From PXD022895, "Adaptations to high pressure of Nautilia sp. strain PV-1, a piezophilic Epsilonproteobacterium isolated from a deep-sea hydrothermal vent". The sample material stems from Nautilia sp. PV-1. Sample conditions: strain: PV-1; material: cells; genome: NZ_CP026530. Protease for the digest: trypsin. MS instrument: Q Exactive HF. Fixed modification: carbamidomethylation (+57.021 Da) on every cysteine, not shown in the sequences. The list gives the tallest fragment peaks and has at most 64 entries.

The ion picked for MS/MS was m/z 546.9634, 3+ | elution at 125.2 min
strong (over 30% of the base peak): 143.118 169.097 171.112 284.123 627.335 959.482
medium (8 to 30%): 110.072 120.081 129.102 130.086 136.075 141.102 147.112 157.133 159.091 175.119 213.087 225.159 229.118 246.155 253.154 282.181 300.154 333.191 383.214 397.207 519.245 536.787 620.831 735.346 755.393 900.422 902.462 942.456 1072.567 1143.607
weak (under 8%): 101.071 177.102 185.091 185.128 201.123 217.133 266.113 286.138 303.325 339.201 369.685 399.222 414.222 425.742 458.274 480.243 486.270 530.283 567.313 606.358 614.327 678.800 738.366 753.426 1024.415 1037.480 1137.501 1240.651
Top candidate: VAIDPAIGFQPFHAR (0.99)
PTMs: none
Formula: C77H115N21O19
Theoretical neutral mass: 1637.8678 Da
Error: +0.3 ppm
Share of listed intensity explained: 78%
Observed mass: 1637.868 Da
Annotated peaks: 101.071 immonium Q, 110.072 immonium H, 120.081 immonium F, 141.102 int. PA-CO, 143.118 a2, 157.133 int. AI-CO, 169.097 int. PA, 171.112 b2, 175.119 y1, 185.091 int. DP-CO, 185.128 int. AI, 201.123 int. ID-CO, 213.087 int. DP, 229.118 int. ID, 246.155 y2, 282.181 int. PAI, 284.123 int. DPA, 300.154 int. AID, 339.201 int. PAIG, 369.685 y6-NH3++, 383.214 y3, 397.207 int. AIDP, 399.222 b4, 480.243 y8++, 486.270 int. PAIGF, 530.283 y4, 536.787 y9++, 567.313 b6, 614.327 int. PAIGFQ, 620.831 y11++, 627.335 y5, 738.366 y6-NH3, 755.393 y6, 902.462 y7, 942.456 y8-NH3, 959.482 y8, 1072.567 y9, 1143.607 y10, 1240.651 y11